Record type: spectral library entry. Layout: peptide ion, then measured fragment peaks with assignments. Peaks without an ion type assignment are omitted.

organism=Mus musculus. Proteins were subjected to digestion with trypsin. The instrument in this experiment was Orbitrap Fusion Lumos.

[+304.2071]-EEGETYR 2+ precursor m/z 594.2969
136.0753:51 Y immonium
158.0919:24 y(1)-NH3
175.1182:100 y(1)
321.1548:40 y(2)-NH3
338.1824:19 y(2)
417.1603:21 EGET internal
434.2543:26 b(1)
439.2285:56 y(3)
620.3195:30 b(3)
625.2921:76 y(5)
749.3605:68 b(4)
754.3317:47 y(6)
850.4097:74 b(5)
Estimated probability: 0.99

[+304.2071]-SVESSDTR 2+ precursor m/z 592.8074
112.0866:2 R-NH3 immonium
158.0920:4 y(1)-NH3
175.1187:11 y(1)
258.1562:2 y(2)-H2O
259.1395:5 y(2)-NH3
276.1661:100 y(2)
305.2141:5 whole tag
392.2455:5 b(1)
463.3200:2 a(2)
491.3141:5 b(2)
565.2567:7 y(5)
583.8053:2 p-H2O²⁺
620.3572:8 b(3)
689.3780:2 b(4)-H2O
694.2988:2 y(6)
707.3865:3 b(4)
794.4216:2 b(5)
891.4348:4 b(6)-H2O
909.4476:34 b(6)
Estimated probability: 0.99

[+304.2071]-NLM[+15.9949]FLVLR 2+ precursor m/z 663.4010
120.0803:31 F immonium
175.1183:100 y(1)
271.1757:21 y(2)-NH3
288.2026:23 y(2)
305.2138:57 whole tag
391.2607:37 a(1)
419.2560:42 b(1)
504.3426:18 a(2)
532.3397:34 b(2)
615.3742:16 b(3)-CH4SO
647.4281:17 y(5)
679.3735:41 b(3)
730.4587:18 y(6)-CH4SO
762.4460:46 b(4)-CH4SO
826.4426:32 b(4)
843.5434:24 y(7)-CH4SO
875.5271:49 b(5)-CH4SO
939.5255:21 b(5)
974.5975:27 b(6)-CH4SO
1038.6031:14 b(6)
Estimated probability: 0.99

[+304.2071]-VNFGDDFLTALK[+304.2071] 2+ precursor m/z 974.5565
120.0806:23 F immonium
305.2140:50 whole tag
376.2875:44 a(1)
404.2825:62 b(1)
451.3196:100 y(1)
490.3316:9 a(2)
518.3256:40 b(2)
564.4039:43 y(2)
635.4411:37 y(3)
637.3962:8 a(3)
665.3915:19 b(3)
736.4879:36 y(4)
837.4427:24 b(5)
849.5739:12 y(5)
952.4684:61 b(6)
996.6387:13 y(6)
1099.5371:22 b(7)
1212.6213:15 b(8)
1296.6541:18 b(9)-NH3
1313.6744:8 b(9)
1544.8237:10 y(11)
Estimated probability: 0.99

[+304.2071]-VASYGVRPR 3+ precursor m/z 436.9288
112.0868:12 R-NH3 immonium
136.0755:87 Y immonium
175.1180:45 y(1)
254.1610:8 y(2)-H2O
255.1449:27 y(2)-NH3
272.1717:55 y(2)
305.2142:33 whole tag
376.2879:15 a(1)
404.2828:57 b(1)
411.2458:14 y(3)-NH3
475.3200:47 b(2)
510.3133:12 y(4)-NH3
544.3414:23 b(3)-H2O
562.3516:49 b(3)
567.3361:73 y(5)-NH3
584.3629:25 y(5)
730.3998:28 y(6)-NH3
747.4264:23 y(6)
782.4383:10 b(5)
817.4319:47 y(7)-NH3
834.4570:35 y(7)
887.4819:11 y(8)-H2O
888.4678:100 y(8)-NH3
905.4944:88 y(8)
Estimated probability: 0.99